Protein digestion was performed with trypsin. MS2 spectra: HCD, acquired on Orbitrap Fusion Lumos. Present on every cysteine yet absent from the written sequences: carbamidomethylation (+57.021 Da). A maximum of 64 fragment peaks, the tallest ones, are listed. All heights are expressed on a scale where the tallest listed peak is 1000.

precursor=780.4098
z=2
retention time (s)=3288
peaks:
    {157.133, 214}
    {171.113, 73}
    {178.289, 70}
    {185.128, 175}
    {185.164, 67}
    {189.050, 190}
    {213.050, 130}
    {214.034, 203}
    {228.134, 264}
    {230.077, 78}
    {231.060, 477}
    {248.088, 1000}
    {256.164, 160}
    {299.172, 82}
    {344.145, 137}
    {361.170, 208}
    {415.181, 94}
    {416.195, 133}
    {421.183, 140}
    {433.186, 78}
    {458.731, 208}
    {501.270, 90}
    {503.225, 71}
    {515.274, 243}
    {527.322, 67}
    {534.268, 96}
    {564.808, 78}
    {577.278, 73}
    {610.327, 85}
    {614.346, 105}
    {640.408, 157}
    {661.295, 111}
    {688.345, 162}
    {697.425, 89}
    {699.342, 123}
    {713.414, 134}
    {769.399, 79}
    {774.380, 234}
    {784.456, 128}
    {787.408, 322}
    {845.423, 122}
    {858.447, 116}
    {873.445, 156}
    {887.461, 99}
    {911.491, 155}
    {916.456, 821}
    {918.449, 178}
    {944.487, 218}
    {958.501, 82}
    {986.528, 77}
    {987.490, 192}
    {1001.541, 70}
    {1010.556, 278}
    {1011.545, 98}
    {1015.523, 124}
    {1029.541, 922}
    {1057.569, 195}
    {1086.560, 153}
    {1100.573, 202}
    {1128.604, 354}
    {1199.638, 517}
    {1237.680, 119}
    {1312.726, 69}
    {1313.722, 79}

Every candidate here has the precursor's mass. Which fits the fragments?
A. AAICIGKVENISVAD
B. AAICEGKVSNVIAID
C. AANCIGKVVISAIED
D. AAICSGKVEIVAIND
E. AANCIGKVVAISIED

Candidate D. Counting the matched b and y ions gives 2 for A, 4 for B, 0 for C, 16 for D and 0 for E.

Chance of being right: 99%
Peaks accounted for:
157.133,int AI-CO
171.113,int VA
185.128,int AI
228.134,int IN
230.077,y2-H2O
231.060,y2-NH3
248.088,y2
256.164,b3
299.172,int AIN
344.145,y3-NH3
361.170,y3
415.181,y4-NH3
416.195,b4
433.186,int CSGK
458.731,b9 2+
503.225,b5
515.274,b10 2+
564.808,b11 2+
688.345,b7
769.399,b8-H2O
787.408,b8
916.456,b9
1001.541,a10
1029.541,b10
1057.569,y10
1128.604,b11
1199.638,b12
1312.726,b13
1313.722,b13 isotope